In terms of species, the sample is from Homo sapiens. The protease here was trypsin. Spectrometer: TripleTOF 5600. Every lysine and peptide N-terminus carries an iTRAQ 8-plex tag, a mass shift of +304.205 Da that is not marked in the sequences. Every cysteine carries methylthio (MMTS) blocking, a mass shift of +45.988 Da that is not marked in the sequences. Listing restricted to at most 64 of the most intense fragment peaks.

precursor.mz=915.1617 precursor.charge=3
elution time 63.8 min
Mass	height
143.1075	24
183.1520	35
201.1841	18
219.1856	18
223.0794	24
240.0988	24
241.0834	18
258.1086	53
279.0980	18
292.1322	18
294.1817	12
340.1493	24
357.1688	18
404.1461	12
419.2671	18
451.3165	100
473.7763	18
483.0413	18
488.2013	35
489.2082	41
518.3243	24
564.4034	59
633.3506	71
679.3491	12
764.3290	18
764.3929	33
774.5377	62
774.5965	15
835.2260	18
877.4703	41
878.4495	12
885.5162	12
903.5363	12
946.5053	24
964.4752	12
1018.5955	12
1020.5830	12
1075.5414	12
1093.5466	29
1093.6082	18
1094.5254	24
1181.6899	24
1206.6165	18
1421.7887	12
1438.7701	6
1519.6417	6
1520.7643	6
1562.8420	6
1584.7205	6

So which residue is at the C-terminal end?
K (lysine).

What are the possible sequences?
NVDMLSELVQEYDEPILK
Chance of being right: 99%
Next best: -

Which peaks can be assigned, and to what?
451.3165  y_1
564.4034  y_2
774.5377  y_4
1018.5955  y_6
1181.6899  y_7
1438.7701  y_9
518.3243  b_2
633.3506  b_3
764.3929  b_4
877.4703  b_5
1093.5466  b_7
1206.6165  b_8
946.5053  b_6-H2O
1075.5414  b_7-H2O
240.0988  int. QE-H2O
258.1086  int. QE
279.0980  int. YD

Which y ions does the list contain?
y1, y2, y4, y6, y7 and y9.

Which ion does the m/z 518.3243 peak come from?
What appears at m/z 518.3243 is b_2, namely the first 2 residues (NV), charge 1+.

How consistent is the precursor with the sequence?
The computed m/z is 915.1610; the error is therefore +0.8 ppm.